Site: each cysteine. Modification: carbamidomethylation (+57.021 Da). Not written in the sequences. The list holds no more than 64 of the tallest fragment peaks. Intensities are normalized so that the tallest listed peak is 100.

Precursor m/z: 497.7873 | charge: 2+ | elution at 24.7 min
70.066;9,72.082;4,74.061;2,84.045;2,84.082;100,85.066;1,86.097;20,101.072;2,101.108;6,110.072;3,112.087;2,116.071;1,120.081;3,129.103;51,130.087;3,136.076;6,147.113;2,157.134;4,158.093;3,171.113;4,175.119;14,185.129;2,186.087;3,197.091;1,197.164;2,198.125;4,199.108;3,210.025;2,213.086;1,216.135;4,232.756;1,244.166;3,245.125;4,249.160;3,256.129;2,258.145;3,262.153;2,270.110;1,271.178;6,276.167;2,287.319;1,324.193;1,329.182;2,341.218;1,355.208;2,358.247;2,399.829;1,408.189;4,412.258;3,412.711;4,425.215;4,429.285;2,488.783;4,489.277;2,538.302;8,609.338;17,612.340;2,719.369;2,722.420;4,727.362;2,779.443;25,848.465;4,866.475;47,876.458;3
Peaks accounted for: 175.119 (y1), 262.153 (y2), 425.215 (y3), 538.302 (y4), 609.338 (y5), 722.420 (y6), 779.443 (y7), 866.475 (y8), 216.135 (b2), 158.093 (y1-NH3), 245.125 (y2-NH3), 408.189 (y3-NH3), 848.465 (y8-H2O), 198.125 (b2-H2O), 199.108 (b2-NH3), 256.129 (b3-NH3), 101.108 (a1), 488.783 (precursor-H2O++), 489.277 (precursor-NH3++), 157.134 (int. LA-CO), 171.113 (int. GL), 185.129 (int. LA), 258.145 (int. SGL), 329.182 (int. SGLA), 84.082 (immonium K-NH3), 86.097 (immonium L/I), 112.087 (immonium R-NH3), 136.076 (immonium Y)
Putative peptide: KSGLALYSR (confidence 99%)
Mods: none
Theoretical neutral mass: 993.5607 Da
Intensity explained: 70%
Backbone bonds with an ion: 8 of 8
Protein's organism: Gibberella zeae
Measured neutral mass: 993.560 Da

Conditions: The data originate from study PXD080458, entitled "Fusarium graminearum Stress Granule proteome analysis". The sample material stems from Fusarium graminearum. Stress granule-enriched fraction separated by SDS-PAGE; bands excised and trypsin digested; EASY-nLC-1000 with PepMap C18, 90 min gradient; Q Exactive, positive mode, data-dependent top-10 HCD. Conditions of this sample: extract: stress granule-enriched fraction. Enzymatic digestion was performed using trypsin. Recorded on Q Exactive.